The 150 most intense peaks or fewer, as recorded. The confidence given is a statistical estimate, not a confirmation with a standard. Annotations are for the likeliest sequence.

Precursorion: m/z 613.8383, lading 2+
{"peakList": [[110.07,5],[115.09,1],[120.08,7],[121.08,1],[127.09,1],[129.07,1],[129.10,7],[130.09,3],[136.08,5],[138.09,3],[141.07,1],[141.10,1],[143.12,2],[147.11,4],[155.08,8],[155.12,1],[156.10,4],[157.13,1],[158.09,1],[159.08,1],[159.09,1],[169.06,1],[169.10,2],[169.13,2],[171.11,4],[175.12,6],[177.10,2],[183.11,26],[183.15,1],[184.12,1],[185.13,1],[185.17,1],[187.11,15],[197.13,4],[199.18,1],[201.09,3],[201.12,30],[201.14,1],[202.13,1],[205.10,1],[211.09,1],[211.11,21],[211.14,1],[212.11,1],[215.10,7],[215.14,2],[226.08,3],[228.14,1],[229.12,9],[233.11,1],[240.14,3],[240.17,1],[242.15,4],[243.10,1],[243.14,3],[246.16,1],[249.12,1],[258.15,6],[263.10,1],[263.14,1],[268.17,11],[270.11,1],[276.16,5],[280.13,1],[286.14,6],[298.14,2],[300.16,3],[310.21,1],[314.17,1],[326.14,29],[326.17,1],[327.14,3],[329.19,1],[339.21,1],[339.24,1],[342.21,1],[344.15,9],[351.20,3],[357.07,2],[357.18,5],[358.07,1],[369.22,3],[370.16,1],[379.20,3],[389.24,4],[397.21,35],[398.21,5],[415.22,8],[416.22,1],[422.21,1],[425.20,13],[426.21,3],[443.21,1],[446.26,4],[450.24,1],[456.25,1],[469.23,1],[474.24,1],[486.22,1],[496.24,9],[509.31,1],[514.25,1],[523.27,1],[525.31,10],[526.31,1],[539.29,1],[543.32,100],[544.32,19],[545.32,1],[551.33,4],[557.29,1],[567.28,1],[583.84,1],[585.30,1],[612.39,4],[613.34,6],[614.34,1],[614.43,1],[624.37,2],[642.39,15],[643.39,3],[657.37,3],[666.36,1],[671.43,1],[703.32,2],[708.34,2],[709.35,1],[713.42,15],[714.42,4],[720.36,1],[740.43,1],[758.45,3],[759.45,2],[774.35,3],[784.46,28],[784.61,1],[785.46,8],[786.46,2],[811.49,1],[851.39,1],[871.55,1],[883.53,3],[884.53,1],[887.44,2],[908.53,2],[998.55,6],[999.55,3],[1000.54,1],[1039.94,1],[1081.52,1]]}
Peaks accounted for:
- 127.09: int(PG-CO)
- 129.10: y1-H2O
- 130.09: y1-NH3
- 143.12: int(VA-CO)
- 147.11: y1
- 155.08: int(PG)
- 169.13: int(VP-CO)
- 171.11: int(VA)
- 187.11: int(VD-CO)
- 197.13: int(VP)
- 201.12: a2
- 202.13: a2 iso1
- 211.11: b2-H2O
- 215.10: int(VD)
- 215.14: int(LE-CO)
- 229.12: b2
- 242.15: int(VAA)
- 243.14: int(LE)
- 258.15: y2-H2O
- 268.17: int(AVP)
- 276.16: y2
- 286.14: int(DVA)
- 300.16: int(GLE)
- 314.17: int(VDV)
- 326.14: b3-H2O
- 327.14: b3-H2O iso1
- 339.21: int(AAVP)
- 344.15: b3
- 357.18: int(DVAA)
- 389.24: y3
- 397.21: int(PGLE)
- 398.21: int(PGLE) iso1
- 425.20: b4-H2O
- 426.21: b4-H2O iso1
- 443.21: b4
- 446.26: y4
- 496.24: b5-H2O
- 514.25: b5
- 525.31: y5-H2O
- 526.31: y5-H2O iso1
- 543.32: y5
- 544.32: y5 iso1
- 545.32: y5 iso2
- 567.28: b6-H2O
- 624.37: y6-H2O
- 642.39: y6
- 643.39: y6 iso1
- 666.36: b7-H2O
- 713.42: y7
- 784.46: y8
- 785.46: y8 iso1
- 786.46: y8 iso2
- 883.53: y9
- 884.53: y9 iso1
- 998.55: y10
- 999.55: y10 iso1
Top candidate: EVDVAAVPGLEK (prob. 0.99)
Modifications: none | Molecular formula: C54H91N13O19 | Calculated mass: 1225.6554 Da | Error: +5.4 ppm | Bonds covered: 10 of 11 | Source protein: Aminopeptidase O (AOPEP, Q8N6M6) | Location: 158-169 | Observed mass: 1225.662 Da

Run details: Source species: Homo sapiens. Fragmentation mode: HCD.